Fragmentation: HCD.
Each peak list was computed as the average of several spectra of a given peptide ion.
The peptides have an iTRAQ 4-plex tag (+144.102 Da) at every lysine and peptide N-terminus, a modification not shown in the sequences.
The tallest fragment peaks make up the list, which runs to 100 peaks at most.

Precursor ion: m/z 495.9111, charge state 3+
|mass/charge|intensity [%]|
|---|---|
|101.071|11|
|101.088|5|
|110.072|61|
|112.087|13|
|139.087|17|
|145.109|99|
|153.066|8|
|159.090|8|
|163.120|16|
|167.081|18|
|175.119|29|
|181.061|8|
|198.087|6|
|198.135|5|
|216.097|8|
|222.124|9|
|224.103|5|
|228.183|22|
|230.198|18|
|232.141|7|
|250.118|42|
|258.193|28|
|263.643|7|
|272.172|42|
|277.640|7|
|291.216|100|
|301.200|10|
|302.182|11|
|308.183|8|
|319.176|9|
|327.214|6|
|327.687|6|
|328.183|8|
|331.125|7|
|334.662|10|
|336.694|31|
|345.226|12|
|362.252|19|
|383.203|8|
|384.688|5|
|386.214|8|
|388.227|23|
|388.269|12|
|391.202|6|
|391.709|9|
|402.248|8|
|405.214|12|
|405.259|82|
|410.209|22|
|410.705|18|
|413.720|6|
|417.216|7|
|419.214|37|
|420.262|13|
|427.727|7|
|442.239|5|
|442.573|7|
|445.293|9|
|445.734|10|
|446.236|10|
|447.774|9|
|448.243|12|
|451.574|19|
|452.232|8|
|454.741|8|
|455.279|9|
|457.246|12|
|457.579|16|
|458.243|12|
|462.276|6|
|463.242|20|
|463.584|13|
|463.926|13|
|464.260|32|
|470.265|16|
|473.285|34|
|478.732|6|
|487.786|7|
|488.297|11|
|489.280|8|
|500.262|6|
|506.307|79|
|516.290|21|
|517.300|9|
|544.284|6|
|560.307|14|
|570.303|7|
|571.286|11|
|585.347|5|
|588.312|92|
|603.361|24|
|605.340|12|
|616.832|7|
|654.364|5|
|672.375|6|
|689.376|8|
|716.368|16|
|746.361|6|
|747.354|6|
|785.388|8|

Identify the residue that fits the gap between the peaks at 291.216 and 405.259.
Observed 114.043, residue mass 114.043, matched to asparagine (N).

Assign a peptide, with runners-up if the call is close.
ISQDQS(ph)PTNK (prob. 99%)

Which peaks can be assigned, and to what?
y1 at 291.216, y2 at 405.259, y3 at 506.307, y4 at 603.361, y4++ at 302.182, b1 at 258.193, b2 at 345.226, b3 at 473.285, b4 at 588.312, b5 at 716.368, y3-H2O at 488.297, y3-NH3 at 489.280, y4-H2O at 585.347, y5-H3PO4 at 672.375, y5-H3PO4++ at 336.694, y7-H3PO4++ at 458.243, b2-H2O at 327.214, b3-H2O at 455.279, b4-H2O at 570.303, b4-NH3 at 571.286, b6-H3PO4 at 785.388, a1 at 230.198, a3 at 445.293, internal-SQD at 331.125, Q immonium at 101.071, intact tag at 145.109

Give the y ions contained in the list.
y1, y2, y3 and y4.

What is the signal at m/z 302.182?
It is y4++ at m/z 302.182: the last 4 residues (PTNK), charge 2+.

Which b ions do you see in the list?
b1, b2, b3, b4 and b5.